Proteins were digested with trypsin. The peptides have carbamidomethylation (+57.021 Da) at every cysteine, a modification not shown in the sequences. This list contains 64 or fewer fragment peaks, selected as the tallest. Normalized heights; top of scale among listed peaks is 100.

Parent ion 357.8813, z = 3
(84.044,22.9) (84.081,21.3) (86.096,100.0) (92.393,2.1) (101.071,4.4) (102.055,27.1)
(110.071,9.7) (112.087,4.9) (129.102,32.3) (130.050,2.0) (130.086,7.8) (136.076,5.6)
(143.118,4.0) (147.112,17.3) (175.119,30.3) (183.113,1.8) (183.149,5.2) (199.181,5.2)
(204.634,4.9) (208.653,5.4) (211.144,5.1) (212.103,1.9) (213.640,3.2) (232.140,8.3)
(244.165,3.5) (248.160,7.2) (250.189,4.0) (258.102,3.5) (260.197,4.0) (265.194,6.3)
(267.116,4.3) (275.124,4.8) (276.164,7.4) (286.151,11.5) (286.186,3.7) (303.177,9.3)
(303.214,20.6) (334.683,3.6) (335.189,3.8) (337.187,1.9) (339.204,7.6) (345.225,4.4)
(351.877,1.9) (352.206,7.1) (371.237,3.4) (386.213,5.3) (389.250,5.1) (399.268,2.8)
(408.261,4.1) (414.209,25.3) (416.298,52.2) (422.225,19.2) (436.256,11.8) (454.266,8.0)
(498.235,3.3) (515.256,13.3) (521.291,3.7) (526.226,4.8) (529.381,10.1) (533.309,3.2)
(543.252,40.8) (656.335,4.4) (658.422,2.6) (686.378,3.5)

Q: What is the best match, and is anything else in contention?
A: REQEILKR (secure)

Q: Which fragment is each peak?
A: 175.119: y1; 303.214: y2; 416.298: y3; 208.653: y3(2+); 529.381: y4; 265.194: y4(2+); 658.422: y5; 286.151: b2; 414.209: b3; 543.252: b4; 656.335: b5; 286.186: y2-NH3; 399.268: y3-NH3; 526.226: b4-NH3; 386.213: a3; 515.256: a4; 351.877: parent-H2O(3+); 352.206: parent-NH3(3+); 84.044: immonium E-H2O; 84.081: immonium K-NH3; 86.096: immonium L/I; 101.071: immonium Q; 102.055: immonium E; 112.087: immonium R-NH3